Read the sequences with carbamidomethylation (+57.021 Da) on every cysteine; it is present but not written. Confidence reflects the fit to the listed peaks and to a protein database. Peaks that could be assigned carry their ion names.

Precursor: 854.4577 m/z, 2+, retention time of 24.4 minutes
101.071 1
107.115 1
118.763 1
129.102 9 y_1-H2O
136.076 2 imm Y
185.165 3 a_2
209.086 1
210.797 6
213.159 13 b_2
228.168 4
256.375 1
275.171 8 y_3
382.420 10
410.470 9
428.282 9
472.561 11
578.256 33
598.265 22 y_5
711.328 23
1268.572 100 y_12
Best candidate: LVVKDSAVNAICYGAK (prob. 90%)
Calculated monoisotopic mass: 1706.9025 Da
Explained intensity: 59%
Source protein: Uncharacterized protein (CHLRE_03g172950v5, A0A2K3DX78)
Species: Chlamydomonas reinhardtii
Stretches of unproven order: L1-V2, V3-K4, D5-I11, C12-Y13, G14-K16

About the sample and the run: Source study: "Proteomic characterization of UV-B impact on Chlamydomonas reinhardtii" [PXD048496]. The sample is from Chlamydomonas reinhardtii. Sample conditions: material: cells, membrane-enriched pellet; treatment: control (UV-B blocked); time: 16 h; medium: High Salt Medium. The peptides come from proteins digested with trypsin. MS used: Q Exactive HF.